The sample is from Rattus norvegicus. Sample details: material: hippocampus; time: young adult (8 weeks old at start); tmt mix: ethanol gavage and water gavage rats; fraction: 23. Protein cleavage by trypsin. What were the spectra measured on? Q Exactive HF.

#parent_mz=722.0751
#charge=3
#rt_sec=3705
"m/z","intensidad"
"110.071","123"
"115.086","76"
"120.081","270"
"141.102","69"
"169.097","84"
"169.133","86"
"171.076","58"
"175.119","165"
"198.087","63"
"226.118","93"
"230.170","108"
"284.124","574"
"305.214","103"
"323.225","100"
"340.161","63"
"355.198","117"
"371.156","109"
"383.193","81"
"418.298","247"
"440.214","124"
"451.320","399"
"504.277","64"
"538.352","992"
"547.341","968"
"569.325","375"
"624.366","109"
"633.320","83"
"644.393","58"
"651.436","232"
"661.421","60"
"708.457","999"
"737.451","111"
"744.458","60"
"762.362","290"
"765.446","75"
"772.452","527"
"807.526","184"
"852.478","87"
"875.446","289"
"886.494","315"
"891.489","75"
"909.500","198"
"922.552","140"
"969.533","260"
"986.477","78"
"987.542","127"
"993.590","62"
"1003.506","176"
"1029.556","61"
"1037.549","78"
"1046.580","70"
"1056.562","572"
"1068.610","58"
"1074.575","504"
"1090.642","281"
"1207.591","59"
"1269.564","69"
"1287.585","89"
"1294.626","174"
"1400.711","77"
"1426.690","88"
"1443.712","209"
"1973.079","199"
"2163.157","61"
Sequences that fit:
  [TMTpro]-IEPQNTSPADVGISK[TMTpro] (prob. 99%)
Modified residues: a TMTpro tag on the N-terminus and a TMTpro tag on K15 | Monoisotopic mass: 2163.2032 Da | Error: +0.1 ppm | Explained intensity: 65% | Bond coverage: 14 of 14 | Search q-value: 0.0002 | Precursor neutral mass: 2163.203 Da
Fragment annotation: y1 451.320 | y2 538.352 | y3 651.436 | y4 708.457 | y5 807.526 | y6 922.552 | y7 993.590 | y8 1090.642 | b1 418.298 | b2 547.341 | b3 644.393 | b4 772.452 | b5 886.494 | b6 987.542 | b7 1074.575 | b6-18 969.533 | b7-18 1056.562 | a4 744.458 | a7 1046.580 | internal-PA-28 141.102 | internal-PA 169.097 | internal-PQ 226.118 | internal-PAD 284.124 | internal-PQN 340.161 | internal-SPAD 371.156 | internal-PADV 383.193 | internal-PADVG 440.214 | tag ion 305.214